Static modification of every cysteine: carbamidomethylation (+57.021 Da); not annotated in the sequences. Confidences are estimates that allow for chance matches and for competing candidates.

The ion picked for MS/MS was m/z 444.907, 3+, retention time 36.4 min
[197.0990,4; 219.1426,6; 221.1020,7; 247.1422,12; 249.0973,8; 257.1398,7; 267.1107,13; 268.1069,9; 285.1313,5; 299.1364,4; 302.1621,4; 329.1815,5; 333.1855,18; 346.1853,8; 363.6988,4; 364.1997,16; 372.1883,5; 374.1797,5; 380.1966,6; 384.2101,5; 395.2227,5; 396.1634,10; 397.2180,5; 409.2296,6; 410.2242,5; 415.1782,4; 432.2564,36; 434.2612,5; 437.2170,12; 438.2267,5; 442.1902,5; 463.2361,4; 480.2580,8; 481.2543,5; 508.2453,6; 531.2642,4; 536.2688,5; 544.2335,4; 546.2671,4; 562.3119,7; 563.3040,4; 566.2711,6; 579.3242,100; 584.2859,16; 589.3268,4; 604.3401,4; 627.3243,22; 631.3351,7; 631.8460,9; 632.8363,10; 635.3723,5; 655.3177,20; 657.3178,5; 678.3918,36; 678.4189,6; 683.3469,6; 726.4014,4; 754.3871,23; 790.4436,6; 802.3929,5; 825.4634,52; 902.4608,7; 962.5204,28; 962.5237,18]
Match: AGIEHFVFVTGR (99%)
Chemical formula: C62H93N17O16
Monoisotopic mass: 1331.6986 Da
Precursor neutral mass: 1331.699 Da
Matched peaks: 247.1422: internal FV, 249.0973: internal EH-H2O, 267.1107: internal EH, 333.1855: y3+, 432.2564: y4+, 437.2170: internal GIEH, 480.2580: a5+, 508.2453: b5+, 579.3242: y5+, 627.3243: a6+, 631.3351: y11++, 655.3177: b6+, 678.3918: y6+, 754.3871: b7+, 825.4634: y7+, 962.5204: y8+

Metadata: Origin (species): Caulobacter vibrioides NA1000. Experimental condition: strain: NA1000; medium: PYE. Digestion enzyme: trypsin. Acquired on timsTOF Pro.